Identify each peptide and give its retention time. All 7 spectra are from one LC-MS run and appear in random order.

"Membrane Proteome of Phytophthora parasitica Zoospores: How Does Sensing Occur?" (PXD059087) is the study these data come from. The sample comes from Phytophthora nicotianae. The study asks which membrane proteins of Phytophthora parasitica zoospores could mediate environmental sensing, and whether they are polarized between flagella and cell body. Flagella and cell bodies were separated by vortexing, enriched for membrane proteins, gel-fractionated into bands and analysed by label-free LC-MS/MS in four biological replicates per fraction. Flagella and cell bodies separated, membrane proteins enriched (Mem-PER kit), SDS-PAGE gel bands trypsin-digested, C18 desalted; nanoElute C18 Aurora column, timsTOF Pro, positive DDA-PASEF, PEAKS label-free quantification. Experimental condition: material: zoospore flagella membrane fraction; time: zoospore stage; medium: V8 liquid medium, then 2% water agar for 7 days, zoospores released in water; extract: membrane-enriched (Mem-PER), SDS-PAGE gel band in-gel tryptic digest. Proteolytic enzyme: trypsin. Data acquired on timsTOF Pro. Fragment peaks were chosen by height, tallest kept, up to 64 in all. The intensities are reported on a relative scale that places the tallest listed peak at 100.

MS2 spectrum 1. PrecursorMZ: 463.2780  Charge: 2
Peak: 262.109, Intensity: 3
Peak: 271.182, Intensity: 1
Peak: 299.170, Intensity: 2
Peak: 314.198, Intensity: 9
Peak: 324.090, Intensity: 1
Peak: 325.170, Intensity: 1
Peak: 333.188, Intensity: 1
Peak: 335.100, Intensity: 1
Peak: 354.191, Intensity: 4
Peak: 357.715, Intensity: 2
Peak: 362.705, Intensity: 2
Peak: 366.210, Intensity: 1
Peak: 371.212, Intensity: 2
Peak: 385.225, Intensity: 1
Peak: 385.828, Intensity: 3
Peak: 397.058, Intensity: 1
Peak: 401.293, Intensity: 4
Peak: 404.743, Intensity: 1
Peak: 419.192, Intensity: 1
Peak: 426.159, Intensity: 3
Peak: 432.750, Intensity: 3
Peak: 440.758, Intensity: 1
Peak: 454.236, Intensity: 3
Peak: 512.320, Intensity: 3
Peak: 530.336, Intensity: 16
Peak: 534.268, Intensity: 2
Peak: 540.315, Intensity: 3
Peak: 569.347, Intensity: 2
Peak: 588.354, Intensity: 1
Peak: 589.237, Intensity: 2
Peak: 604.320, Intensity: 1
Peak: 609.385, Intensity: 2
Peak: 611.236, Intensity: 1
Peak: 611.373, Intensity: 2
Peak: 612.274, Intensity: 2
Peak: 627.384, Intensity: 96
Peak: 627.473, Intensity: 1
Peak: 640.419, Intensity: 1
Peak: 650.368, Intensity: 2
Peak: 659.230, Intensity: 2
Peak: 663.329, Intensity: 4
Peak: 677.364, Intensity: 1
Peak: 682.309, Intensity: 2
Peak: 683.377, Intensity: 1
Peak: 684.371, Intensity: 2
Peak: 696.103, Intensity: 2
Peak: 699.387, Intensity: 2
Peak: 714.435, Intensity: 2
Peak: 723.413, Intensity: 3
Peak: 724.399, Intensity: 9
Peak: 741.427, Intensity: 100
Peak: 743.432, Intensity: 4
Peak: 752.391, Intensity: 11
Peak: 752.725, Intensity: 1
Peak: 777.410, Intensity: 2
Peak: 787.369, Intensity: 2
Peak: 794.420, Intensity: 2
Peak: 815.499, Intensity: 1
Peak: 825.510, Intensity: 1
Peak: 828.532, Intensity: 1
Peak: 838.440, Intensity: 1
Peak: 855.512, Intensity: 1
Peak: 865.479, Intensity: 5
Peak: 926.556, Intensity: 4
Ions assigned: y3 = 401.293 | y4 = 530.336 | y5 = 627.384 | y5(2+) = 314.198 | y6 = 741.427 | y6(2+) = 371.212 | b3 = 299.170 | y4-H2O = 512.320 | y6-H2O = 723.413 | y6-NH3 = 724.399 | y6-NH3(2+) = 362.705
Best match: AINPELLR
Confidence in the match: near certain
Recorded at 21.0 min

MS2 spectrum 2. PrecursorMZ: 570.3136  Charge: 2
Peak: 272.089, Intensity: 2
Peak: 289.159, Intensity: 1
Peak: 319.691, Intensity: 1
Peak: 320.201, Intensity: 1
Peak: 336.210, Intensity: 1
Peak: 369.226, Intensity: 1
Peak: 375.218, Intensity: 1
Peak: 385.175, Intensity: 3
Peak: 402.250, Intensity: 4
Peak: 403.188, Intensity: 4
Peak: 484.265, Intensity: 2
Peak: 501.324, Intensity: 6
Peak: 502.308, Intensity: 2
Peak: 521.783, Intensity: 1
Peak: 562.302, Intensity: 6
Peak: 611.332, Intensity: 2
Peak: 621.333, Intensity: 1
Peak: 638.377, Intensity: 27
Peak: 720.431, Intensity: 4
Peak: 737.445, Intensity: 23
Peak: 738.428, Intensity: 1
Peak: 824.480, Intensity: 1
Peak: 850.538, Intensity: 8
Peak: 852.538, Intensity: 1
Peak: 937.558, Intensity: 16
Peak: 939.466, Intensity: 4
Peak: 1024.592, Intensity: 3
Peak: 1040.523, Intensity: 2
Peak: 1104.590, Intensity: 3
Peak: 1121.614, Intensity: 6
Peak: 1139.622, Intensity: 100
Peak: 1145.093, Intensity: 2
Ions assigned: y2 = 289.159 | y3 = 402.250 | y4 = 501.324 | y5 = 638.377 | y5(2+) = 319.691 | y6 = 737.445 | y6(2+) = 369.226 | y7 = 850.538 | y8 = 937.558 | y9 = 1024.592 | b4 = 403.188 | b3-H2O = 272.089 | b4-H2O = 385.175 | precursor = 1139.622
Best match: DSSIVHVLNR
Confidence in the match: near certain
Recorded at 19.1 min

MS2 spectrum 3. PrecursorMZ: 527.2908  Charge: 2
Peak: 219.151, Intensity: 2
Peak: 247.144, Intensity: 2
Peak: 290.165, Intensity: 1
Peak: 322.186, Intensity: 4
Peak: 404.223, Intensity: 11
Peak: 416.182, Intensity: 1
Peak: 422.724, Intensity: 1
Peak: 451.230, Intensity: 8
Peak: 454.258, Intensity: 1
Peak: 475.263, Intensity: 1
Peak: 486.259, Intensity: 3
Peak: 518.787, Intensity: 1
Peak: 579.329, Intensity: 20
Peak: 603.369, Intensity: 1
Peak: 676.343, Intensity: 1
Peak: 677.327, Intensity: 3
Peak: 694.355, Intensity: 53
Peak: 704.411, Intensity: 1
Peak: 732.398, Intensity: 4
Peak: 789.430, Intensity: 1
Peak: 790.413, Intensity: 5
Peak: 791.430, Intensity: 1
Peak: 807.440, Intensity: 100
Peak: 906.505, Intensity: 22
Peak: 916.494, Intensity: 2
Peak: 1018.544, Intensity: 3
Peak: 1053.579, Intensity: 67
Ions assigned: y2 = 322.186 | y3 = 451.230 | y4 = 579.329 | y4(2+) = 290.165 | y5 = 694.355 | y6 = 807.440 | y6(2+) = 404.223 | y7 = 906.505 | b2 = 247.144 | b4 = 475.263 | b6 = 732.398 | y5-H2O = 676.343 | y5-NH3 = 677.327 | y6-H2O = 789.430 | y6-NH3 = 790.413 | a2 = 219.151 | precursor-NH3(2+) = 518.787 | precursor = 1053.579 | internal-LDKE = 486.259
Best match: FVLDKEFR
Confidence in the match: near certain
Recorded at 20.8 min

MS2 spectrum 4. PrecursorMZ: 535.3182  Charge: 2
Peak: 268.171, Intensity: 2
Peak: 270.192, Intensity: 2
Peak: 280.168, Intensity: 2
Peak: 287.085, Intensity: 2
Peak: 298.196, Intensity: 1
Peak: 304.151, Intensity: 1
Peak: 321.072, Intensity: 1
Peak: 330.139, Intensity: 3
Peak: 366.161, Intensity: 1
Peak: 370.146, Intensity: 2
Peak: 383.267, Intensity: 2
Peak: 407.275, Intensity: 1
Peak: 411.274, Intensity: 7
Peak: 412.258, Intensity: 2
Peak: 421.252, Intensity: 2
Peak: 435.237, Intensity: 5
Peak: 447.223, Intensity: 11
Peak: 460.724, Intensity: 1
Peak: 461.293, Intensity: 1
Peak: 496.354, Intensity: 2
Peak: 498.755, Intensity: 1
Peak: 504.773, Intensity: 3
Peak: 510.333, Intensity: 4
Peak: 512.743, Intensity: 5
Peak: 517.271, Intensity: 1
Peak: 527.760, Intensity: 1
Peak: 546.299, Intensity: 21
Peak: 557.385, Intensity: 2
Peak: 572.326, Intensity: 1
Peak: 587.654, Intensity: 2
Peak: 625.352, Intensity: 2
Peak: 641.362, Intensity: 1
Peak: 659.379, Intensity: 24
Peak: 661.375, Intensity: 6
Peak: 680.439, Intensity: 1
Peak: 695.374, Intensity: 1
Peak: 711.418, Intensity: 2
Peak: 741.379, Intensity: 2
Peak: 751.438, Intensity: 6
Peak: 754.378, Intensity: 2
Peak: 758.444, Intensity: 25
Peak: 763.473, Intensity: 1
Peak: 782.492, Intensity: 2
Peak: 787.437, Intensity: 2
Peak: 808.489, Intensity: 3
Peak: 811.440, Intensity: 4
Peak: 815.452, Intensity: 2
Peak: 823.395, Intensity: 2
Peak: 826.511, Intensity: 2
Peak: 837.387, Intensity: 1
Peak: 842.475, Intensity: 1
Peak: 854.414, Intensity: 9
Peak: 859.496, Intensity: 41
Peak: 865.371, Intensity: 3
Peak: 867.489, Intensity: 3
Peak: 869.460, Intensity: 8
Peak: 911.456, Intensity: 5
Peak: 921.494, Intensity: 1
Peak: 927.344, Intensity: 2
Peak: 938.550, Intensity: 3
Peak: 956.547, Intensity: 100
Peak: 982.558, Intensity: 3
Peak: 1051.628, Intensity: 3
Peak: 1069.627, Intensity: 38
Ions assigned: y4 = 447.223 | y5 = 546.299 | y6 = 659.379 | y7 = 758.444 | y8 = 859.496 | y9 = 956.547 | b7 = 680.439 | y6-H2O = 641.362 | y8-NH3 = 842.475 | precursor = 1069.627 | internal-PTVIV = 510.333
Best match: IPTVIVGENK
Confidence in the match: near certain
Recorded at 20.3 min

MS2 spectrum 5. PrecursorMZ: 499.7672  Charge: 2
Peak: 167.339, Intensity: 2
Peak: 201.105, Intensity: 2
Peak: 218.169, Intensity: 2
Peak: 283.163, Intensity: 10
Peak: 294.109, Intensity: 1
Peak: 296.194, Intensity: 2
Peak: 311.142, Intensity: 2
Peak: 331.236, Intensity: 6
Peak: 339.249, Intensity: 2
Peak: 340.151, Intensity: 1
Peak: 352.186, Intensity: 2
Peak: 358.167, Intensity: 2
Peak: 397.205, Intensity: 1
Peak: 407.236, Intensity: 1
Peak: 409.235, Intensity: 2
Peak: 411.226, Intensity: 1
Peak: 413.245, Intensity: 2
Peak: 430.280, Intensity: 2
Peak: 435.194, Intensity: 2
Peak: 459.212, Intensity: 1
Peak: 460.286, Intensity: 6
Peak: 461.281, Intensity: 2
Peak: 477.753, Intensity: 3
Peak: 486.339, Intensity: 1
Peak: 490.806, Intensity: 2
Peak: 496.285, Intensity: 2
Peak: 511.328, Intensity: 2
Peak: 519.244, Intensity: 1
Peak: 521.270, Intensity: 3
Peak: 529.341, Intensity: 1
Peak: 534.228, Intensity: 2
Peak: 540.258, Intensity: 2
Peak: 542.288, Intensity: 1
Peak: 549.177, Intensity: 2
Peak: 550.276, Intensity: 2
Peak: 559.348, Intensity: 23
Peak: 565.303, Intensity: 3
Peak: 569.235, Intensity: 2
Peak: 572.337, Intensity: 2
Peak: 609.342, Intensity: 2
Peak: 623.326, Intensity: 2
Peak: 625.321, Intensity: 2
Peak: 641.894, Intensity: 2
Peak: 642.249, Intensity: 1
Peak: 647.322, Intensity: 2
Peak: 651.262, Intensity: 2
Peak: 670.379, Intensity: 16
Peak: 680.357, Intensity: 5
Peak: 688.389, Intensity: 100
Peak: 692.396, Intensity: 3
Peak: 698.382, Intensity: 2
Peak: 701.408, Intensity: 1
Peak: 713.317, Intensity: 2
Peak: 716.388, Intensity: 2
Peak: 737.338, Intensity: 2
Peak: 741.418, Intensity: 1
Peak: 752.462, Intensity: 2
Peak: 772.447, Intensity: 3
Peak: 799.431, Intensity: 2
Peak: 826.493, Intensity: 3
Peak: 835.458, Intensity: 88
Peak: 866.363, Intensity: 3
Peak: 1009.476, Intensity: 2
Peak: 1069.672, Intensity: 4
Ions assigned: y3 = 331.236 | y4 = 460.286 | y5 = 559.348 | y6 = 688.389 | y7 = 835.458 | b2 = 311.142 | y6-H2O = 670.379 | y7-H2O(2+) = 409.235 | internal-VELA = 413.245
Best match: YFEVELAK
Confidence in the match: very likely
Recorded at 25.9 min

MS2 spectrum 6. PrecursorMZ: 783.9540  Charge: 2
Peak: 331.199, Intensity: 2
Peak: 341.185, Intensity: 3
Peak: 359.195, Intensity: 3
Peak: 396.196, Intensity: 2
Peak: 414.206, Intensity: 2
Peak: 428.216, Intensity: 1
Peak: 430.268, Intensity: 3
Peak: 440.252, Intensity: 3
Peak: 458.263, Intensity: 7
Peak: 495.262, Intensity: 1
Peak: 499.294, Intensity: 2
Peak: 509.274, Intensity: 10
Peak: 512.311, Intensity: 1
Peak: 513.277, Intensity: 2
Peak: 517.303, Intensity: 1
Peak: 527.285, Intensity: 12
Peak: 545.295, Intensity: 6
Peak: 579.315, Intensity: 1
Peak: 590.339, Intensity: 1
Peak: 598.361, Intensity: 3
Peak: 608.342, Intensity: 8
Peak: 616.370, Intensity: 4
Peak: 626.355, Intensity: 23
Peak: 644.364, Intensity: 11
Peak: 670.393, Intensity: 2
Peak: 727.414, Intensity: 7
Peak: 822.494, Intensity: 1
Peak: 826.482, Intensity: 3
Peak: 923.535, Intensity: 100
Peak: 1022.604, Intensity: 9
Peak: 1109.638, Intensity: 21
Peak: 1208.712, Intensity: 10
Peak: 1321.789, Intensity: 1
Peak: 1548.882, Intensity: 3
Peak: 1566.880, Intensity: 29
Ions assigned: y6 = 670.393 | y7 = 727.414 | y8 = 826.482 | y9 = 923.535 | y10 = 1022.604 | y11 = 1109.638 | y12 = 1208.712 | y13 = 1321.789 | b4 = 359.195 | b5 = 458.263 | b6 = 545.295 | b7 = 644.364 | b4-H2O = 341.185 | b5-H2O = 440.252 | b6-H2O = 527.285 | b7-H2O = 626.355 | a4 = 331.199 | a5 = 430.268 | a6 = 517.303 | a7 = 616.370 | internal-PVGPEV = 579.315
Best match: TGSIVSVPVGPEVLGR
Confidence in the match: near certain
Recorded at 32.7 min

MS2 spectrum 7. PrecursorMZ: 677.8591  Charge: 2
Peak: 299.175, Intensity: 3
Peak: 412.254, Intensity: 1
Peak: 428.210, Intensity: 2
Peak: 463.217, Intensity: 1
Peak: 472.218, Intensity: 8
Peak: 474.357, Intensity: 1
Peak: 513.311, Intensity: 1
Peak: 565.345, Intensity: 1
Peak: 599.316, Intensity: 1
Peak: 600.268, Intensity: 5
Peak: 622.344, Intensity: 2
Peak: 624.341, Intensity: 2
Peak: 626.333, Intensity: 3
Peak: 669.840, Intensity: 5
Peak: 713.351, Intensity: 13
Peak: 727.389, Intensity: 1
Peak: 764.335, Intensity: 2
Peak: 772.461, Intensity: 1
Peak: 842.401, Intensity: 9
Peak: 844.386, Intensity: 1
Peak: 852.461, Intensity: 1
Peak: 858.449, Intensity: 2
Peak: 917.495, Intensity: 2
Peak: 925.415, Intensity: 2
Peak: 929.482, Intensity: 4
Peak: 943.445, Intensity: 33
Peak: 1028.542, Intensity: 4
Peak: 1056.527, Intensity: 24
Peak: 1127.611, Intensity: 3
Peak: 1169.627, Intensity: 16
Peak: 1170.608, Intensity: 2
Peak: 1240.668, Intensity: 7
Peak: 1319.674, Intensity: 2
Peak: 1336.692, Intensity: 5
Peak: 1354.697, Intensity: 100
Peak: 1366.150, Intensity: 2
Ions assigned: y4 = 600.268 | y5 = 713.351 | y6 = 842.401 | y7 = 943.445 | y7(2+) = 472.218 | y8 = 1056.527 | y9 = 1169.627 | y10 = 1240.668 | b3 = 299.175 | b4 = 412.254 | b5 = 513.311 | y7-H2O = 925.415 | y7-H2O(2+) = 463.217 | b6-H2O = 624.341 | precursor = 1354.697
Best match: NALLTELQHC(+57.02)R
Confidence in the match: very likely
Recorded at 20.3 min